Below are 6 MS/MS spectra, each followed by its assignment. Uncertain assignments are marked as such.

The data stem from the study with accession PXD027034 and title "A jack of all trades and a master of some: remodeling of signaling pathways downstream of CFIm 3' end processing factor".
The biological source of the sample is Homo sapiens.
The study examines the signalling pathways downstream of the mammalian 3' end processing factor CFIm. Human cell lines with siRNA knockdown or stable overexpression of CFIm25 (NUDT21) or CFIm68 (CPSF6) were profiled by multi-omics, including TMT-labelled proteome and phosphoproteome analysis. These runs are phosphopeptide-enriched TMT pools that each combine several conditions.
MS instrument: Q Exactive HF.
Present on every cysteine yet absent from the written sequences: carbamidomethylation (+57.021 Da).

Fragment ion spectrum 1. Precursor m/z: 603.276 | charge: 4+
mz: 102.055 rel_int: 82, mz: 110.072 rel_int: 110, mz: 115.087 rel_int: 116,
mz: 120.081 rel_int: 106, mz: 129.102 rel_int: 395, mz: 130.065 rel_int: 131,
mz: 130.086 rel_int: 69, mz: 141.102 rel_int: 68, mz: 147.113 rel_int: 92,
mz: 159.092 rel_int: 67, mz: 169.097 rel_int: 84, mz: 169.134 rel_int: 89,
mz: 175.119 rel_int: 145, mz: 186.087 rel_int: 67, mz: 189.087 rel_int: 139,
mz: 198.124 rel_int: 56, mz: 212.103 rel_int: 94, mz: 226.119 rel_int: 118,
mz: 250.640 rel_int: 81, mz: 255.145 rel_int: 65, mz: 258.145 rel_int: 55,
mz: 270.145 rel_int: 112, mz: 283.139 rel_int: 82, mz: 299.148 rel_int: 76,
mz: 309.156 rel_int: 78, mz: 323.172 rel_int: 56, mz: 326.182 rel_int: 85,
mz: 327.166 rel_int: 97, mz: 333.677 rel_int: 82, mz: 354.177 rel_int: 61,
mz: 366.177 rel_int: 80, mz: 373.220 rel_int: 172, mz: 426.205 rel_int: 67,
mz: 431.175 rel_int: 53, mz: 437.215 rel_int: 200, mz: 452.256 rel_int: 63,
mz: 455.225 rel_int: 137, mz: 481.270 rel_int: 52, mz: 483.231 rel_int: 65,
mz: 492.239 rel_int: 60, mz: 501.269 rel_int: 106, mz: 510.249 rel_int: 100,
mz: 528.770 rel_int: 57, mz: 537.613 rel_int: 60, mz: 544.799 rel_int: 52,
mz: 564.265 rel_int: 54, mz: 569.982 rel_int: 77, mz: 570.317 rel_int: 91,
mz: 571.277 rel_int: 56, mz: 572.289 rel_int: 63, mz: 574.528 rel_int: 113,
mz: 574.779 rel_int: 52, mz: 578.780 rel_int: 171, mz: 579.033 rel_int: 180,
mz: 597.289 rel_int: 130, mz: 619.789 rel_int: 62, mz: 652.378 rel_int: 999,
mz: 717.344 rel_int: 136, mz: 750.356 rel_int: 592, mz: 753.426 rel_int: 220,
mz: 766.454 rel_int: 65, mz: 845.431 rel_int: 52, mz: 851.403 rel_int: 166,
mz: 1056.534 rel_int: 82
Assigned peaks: nothing assigned
Sequences that fit: none found
Neutral mass: 2409.075 Da

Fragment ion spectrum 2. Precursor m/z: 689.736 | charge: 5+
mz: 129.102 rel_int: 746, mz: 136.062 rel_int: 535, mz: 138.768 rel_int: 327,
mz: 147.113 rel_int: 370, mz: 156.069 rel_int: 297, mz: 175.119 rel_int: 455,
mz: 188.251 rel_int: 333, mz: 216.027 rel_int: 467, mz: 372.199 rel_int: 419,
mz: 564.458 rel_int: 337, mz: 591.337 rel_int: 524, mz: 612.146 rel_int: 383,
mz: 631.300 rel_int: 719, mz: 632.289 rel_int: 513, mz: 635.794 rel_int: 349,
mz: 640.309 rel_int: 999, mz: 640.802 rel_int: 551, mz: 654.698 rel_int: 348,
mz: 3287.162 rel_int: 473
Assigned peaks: nothing assigned
Sequences that fit: unassigned
Neutral mass: 3443.644 Da

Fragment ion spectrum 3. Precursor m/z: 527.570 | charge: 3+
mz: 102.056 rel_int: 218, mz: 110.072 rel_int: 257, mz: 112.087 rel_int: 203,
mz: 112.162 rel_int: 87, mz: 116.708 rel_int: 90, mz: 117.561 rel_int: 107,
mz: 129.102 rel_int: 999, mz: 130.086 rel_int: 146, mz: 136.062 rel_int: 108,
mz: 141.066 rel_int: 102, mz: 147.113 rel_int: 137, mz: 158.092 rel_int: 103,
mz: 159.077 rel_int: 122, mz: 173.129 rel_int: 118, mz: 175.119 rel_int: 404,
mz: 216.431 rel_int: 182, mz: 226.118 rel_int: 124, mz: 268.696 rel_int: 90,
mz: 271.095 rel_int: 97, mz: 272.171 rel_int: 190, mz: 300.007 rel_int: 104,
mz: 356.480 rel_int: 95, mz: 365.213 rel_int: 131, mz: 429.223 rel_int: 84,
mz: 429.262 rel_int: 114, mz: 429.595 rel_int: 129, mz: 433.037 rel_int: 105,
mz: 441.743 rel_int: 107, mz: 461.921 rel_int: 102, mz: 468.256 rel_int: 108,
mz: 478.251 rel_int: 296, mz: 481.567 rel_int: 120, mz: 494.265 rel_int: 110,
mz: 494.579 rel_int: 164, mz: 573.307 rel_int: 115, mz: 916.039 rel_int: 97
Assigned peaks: nothing assigned
Sequences that fit: unknown
Neutral mass: 1579.688 Da

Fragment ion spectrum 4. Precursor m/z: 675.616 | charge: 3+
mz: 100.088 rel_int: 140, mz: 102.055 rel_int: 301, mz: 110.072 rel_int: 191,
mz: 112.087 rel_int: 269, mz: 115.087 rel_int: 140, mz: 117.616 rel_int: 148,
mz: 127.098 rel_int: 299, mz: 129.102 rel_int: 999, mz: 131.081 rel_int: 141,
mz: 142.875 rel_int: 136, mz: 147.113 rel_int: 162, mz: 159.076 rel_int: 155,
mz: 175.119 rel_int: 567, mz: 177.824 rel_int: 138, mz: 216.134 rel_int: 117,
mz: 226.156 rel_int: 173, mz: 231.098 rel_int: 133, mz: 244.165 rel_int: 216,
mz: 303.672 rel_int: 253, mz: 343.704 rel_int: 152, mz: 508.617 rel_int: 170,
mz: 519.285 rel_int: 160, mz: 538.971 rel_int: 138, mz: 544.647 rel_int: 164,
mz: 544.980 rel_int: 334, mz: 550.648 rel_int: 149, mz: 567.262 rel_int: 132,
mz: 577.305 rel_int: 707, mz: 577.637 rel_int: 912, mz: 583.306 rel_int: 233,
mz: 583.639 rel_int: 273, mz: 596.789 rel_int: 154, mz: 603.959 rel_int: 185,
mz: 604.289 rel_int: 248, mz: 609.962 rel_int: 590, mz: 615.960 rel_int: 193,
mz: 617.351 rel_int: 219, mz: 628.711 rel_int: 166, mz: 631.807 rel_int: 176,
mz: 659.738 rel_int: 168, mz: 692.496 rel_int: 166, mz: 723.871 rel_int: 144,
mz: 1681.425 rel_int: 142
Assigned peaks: nothing assigned
Sequences that fit: not identified
Neutral mass: 2023.826 Da

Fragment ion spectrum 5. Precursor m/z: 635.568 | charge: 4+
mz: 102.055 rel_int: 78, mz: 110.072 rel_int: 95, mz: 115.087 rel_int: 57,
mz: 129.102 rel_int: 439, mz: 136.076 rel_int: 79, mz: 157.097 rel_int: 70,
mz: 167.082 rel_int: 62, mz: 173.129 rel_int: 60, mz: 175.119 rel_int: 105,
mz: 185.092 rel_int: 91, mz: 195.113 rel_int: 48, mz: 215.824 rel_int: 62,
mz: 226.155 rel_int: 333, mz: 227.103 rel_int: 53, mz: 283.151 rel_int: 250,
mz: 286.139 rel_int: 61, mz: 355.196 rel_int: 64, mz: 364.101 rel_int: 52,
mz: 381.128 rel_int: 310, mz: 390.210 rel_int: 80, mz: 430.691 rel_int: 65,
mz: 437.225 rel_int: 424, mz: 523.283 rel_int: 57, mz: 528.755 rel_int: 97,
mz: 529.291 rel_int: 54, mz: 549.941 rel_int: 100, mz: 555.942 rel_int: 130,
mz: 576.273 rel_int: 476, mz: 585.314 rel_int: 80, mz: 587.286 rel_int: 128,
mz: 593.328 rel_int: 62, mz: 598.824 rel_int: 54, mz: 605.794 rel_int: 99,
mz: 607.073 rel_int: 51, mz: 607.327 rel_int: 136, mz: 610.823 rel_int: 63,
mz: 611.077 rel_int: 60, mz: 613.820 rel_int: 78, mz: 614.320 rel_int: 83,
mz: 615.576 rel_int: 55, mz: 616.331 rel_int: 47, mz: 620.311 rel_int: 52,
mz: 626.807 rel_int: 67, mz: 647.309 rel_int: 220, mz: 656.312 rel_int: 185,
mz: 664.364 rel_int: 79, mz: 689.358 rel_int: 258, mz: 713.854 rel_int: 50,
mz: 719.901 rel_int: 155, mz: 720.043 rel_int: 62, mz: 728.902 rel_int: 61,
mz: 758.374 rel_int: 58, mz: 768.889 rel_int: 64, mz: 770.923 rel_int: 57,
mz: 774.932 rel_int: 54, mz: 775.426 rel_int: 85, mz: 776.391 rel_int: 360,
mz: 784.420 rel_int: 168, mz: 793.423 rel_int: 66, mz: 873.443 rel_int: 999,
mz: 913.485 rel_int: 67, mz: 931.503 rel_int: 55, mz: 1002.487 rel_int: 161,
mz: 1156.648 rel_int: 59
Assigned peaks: nothing assigned
Sequences that fit: unidentified
Neutral mass: 2538.243 Da

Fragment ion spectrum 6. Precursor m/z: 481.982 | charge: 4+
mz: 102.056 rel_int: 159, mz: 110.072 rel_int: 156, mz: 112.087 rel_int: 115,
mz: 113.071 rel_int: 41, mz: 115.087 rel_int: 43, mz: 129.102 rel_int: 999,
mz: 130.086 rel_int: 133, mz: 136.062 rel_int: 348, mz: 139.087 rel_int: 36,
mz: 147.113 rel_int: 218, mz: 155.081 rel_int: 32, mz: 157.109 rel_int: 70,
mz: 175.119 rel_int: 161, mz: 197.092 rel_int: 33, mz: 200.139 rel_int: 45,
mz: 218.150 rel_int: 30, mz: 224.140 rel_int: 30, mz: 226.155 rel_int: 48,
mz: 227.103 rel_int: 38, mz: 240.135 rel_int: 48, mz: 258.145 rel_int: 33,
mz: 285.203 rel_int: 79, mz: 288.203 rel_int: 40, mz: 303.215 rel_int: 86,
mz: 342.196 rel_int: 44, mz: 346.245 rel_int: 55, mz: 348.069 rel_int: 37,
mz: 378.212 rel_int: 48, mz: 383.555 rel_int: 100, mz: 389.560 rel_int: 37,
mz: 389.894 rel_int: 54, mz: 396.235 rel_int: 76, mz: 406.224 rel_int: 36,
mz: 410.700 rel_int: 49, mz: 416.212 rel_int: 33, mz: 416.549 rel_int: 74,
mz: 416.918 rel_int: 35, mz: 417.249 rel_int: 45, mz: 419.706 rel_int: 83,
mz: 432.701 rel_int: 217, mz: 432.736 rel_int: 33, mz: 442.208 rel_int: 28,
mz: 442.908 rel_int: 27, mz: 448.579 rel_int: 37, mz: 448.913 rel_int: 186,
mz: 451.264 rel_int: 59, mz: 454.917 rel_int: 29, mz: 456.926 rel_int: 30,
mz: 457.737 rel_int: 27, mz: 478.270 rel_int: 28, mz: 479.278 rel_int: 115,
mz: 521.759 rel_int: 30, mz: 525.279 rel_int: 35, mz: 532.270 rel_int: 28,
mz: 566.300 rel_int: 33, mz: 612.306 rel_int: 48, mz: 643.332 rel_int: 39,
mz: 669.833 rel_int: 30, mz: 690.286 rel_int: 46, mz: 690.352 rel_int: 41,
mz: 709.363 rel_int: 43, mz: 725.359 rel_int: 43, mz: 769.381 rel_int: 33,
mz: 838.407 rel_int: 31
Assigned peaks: nothing assigned
Sequences that fit: no confident match
Neutral mass: 1923.899 Da